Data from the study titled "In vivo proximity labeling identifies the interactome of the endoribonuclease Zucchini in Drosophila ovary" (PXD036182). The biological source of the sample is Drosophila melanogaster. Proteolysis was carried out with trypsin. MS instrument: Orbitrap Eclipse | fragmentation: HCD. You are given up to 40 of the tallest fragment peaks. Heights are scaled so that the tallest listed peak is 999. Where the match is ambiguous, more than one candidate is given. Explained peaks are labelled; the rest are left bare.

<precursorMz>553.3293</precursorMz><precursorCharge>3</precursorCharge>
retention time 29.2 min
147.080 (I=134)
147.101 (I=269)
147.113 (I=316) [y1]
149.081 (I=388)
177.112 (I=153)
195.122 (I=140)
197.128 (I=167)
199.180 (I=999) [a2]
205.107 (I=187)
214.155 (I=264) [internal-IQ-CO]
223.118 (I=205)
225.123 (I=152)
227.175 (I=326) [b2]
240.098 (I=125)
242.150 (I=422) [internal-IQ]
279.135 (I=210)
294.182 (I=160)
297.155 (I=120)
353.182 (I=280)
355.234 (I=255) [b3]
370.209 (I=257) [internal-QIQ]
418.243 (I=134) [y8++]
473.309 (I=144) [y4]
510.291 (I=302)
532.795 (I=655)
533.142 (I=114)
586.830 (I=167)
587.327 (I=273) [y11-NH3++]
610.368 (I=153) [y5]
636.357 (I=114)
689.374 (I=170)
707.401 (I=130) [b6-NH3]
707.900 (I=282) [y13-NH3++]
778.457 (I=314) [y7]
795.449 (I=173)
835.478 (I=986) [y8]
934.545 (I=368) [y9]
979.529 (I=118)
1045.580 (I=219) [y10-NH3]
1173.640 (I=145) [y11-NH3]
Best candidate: IIQIQQVGPAHLNVK 0.99
Mods: none
Molecular formula: C75H128N22O20
Monoisotopic mass: 1656.9675 Da
Error: -0.9 ppm
Explained intensity: 57%
Bond coverage: 8 of 14
Source protein: Heat shock protein 26 (Hsp26, P02517)
Position in protein: 175-189
Organism: Drosophila melanogaster
Neutral mass: 1656.966 Da
Order taken from the database: I4-Q6, P9-A10, L12-V14